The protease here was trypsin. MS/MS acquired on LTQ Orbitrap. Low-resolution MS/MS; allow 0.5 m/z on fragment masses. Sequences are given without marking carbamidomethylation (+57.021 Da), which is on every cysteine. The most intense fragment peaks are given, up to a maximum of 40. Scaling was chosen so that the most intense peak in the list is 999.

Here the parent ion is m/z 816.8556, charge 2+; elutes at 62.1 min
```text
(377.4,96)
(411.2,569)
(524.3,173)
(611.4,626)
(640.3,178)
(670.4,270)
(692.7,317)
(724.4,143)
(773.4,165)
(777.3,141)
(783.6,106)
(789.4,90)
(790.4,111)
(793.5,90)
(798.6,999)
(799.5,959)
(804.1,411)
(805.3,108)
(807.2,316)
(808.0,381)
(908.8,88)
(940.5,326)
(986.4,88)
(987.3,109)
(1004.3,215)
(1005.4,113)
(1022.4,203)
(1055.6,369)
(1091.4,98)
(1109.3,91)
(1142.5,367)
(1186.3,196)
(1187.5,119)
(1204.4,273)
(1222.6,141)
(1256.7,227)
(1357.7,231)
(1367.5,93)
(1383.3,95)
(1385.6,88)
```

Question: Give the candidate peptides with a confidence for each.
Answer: CDTNSDESLSIYTK (high, 99%)

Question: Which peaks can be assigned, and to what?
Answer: 411.2: y3, 524.3: y4, 611.4: y5, 670.4: y12-18(2+), 724.4: y6, 793.5: y7-18, 808.0: precursor-18(2+), 940.5: y8, 1004.3: b9-18, 1022.4: b9, 1055.6: y9, 1091.4: b10-18, 1142.5: y10, 1204.4: b11-18, 1222.6: b11, 1256.7: y11, 1357.7: y12, 1367.5: b12-18, 1385.6: b12